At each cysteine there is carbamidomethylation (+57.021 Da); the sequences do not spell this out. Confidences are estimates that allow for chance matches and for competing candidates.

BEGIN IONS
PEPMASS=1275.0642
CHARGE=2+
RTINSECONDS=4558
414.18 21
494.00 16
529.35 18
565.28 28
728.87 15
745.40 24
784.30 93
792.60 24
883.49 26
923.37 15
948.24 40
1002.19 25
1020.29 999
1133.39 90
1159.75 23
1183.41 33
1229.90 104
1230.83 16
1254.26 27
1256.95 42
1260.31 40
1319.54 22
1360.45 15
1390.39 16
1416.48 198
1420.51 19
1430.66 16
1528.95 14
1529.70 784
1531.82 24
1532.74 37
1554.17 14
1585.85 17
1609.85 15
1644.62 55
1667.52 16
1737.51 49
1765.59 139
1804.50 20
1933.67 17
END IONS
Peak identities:
ion	m/z
b5-17	565.28
b6	745.40
y7	784.30
y8	883.49
b8-18	1002.19
b8	1020.29
b9	1133.39
y10	1159.75
y11	1319.54
b11	1390.39
y12	1416.48
y13	1529.70
y14	1644.62
b14	1765.59
y15	1804.50
b16	1933.67
Possible sequences:
1. CRN(-nh3)PAYCDIPCYLVPASPCPR (confidence 70%)
Observed mass: 2548.114 Da

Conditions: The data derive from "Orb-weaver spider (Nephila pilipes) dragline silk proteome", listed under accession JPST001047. The sample was sourced from Nephila pilipes. Experimental condition: material: dragline silk. The digestion used trypsin. Recorded on LTQ Orbitrap. The fragment scans are low resolution (about ±0.5 m/z).